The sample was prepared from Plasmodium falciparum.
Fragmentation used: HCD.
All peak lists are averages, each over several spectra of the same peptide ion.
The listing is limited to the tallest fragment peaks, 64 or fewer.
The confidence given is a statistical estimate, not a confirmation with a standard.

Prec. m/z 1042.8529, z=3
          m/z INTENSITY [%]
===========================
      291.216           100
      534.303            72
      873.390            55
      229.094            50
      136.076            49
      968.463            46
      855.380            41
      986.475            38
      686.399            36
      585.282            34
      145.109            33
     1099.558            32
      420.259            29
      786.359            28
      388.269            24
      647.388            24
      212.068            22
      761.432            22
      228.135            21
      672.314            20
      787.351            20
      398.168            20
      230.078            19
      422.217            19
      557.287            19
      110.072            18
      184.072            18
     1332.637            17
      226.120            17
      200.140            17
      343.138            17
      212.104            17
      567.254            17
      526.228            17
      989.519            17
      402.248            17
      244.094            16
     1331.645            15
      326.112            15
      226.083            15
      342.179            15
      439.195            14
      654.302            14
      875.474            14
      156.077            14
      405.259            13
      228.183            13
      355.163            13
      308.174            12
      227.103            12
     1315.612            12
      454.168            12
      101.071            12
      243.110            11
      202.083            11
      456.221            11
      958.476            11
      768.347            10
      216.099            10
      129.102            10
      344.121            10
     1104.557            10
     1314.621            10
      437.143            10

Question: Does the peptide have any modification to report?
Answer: Yes, an iTRAQ 4-plex tag on the N-terminus and an iTRAQ 4-plex tag on K24.

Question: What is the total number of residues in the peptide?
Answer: 24 amino acid residues.

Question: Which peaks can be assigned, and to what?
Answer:
mz,ion
101.071,Q immonium
136.076,Y immonium
145.109,intact tag
184.072,internal-SN-H2O
200.140,internal-NI-CO
202.083,internal-SN
216.099,internal-NE-CO
226.083,internal-NE-H2O
228.135,internal-NI
229.094,internal-NN
243.110,internal-QN
244.094,internal-NE
291.216,y1
308.174,b1
342.179,internal-NNI
343.138,internal-NNN
402.248,y2-H2O
420.259,y2
422.217,b2
456.221,internal-NNNI
534.303,y3
557.287,a3
585.282,b3
647.388,y4
654.302,b4-H2O
672.314,b4
761.432,y5
768.347,b5-H2O
786.359,b5
787.351,b5 iso1
855.380,b6-H2O
873.390,b6
875.474,y6
958.476,a7
968.463,b7-H2O
986.475,b7
989.519,y7
1099.558,b8
1314.621,y10-NH3
1315.612,y10-NH3 iso1
1331.645,y10
1332.637,y10 iso1

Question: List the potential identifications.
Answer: [+144.1021]-YNYSNSIIQNNNIINNNNNNINEK[+144.1021] - 99%

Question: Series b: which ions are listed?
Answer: b1, b2, b3, b4, b5, b6, b7 and b8.